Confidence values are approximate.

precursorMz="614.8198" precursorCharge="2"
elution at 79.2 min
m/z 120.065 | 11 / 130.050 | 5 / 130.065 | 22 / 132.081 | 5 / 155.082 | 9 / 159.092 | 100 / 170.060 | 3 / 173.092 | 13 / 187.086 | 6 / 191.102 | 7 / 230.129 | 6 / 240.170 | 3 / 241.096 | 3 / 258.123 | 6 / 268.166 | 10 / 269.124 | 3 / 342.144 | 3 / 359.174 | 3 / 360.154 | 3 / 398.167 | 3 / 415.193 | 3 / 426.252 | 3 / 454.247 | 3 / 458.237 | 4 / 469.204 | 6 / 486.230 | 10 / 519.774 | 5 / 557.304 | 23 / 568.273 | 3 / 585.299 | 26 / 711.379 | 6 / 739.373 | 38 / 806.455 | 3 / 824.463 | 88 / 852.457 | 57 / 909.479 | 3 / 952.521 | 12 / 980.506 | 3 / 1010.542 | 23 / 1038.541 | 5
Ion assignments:
y1+ +T	120.065
y2+ +A	191.102
b3+ +ERE	415.193
b4+ +A	486.230
b5+ +V	585.299
b7+ +PG	739.373
b8+ +L	852.457
b9+ +W	1038.541
b9++	519.774
y2-H2O+	173.092
y3-H2O+	359.174
b2-NH3+	269.124
b3-NH3+	398.167
b4-NH3+	469.204
b5-NH3+	568.273
a4+	458.237
a5+	557.304
a7+	711.379
a8+	824.463
a9+	1010.542
internal-PG	155.082
internal-WA-CO	230.129
internal-WA	258.123
internal-AVP	268.166
internal-PGLW	454.247
imm(W)	159.092
Matches:
1. EREAVPGLWAT (98%)
Modified residues: none | Calculated monoisotopic mass: 1227.6248 Da | Precursor error: +0.2 ppm | Intensity explained: 86% | Cleavages seen: 7 of 10 | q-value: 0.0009 | Protein: NUDIX domain-containing protein (JK351_12485, A0A8T5C3S2) | Residues the ladder does not order: E1-E3, P6-G7

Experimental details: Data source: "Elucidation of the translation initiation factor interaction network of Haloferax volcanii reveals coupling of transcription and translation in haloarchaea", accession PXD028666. The biological material was derived from Haloferax volcanii. Experimental condition: material: cytoplasmic extract, nickel affinity eluate; extract: His6-tag co-affinity isolation, tryptic digest. The enzyme used for digestion was trypsin. The peptide ions were fragmented by HCD; the mass spectrometer was LTQ Orbitrap Velos.